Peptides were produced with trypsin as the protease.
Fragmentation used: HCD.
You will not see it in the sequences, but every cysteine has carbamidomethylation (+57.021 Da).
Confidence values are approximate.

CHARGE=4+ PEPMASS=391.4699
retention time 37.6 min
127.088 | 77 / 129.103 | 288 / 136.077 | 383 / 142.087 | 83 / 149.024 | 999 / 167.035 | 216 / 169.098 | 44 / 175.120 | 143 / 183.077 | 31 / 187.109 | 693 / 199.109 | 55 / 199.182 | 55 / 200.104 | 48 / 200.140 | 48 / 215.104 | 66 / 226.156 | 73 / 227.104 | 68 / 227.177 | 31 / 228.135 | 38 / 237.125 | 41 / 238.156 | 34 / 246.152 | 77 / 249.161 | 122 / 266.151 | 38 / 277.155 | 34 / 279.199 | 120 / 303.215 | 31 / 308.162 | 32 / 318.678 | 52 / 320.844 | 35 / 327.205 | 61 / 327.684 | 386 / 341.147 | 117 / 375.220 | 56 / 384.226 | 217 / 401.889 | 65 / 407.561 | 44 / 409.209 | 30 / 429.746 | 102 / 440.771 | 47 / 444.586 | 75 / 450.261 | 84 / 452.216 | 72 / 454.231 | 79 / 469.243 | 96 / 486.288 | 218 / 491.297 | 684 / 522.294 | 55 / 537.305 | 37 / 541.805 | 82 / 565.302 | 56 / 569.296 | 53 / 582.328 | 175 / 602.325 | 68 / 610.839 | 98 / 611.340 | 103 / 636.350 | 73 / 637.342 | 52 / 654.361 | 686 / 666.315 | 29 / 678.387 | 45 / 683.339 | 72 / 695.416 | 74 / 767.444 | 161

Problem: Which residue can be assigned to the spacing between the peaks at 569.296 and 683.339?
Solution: The residue matching the gap of 114.043 is asparagine (N), residue mass 114.043.

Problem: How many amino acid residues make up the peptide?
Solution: Its length is 13 residues.

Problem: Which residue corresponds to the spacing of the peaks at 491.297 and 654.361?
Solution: For a gap of 163.064, the match is tyrosine (Y), with residue mass 163.063.

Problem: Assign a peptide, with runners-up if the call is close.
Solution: DVKPENLLYTSKR
Match confidence: 0.99

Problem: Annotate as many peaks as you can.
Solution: imm Y = 136.077 | y1 = 175.120 | a2 = 187.109 | int PE-CO = 199.109 | int LL-CO = 199.182 | int NL-CO = 200.140 | b2 = 215.104 | int KP = 226.156 | int PE = 227.104 | int LL = 227.177 | int NL = 228.135 | y4(2+) = 246.152 | int LY-CO = 249.161 | int LY = 277.155 | y2 = 303.215 | y5-H2O(2+) = 318.678 | y5(2+) = 327.684 | int PEN = 341.147 | y6-H2O(2+) = 375.220 | y6(2+) = 384.226 | y10(3+) = 407.561 | y7(2+) = 440.771 | y11(3+) = 450.261 | int PENL = 454.231 | int KPEN = 469.243 | y4 = 491.297 | b5 = 569.296 | y10-NH3(2+) = 602.325 | y10(2+) = 610.839 | y10(2+)+i = 611.340 | y5-H2O = 636.350 | y5 = 654.361 | b6-NH3 = 666.315 | b6 = 683.339 | y6 = 767.444

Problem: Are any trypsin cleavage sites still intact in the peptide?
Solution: n = 1; after K12.

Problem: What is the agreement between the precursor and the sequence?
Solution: The calculated m/z equals 391.4689; accordingly, the error equals +2.6 ppm.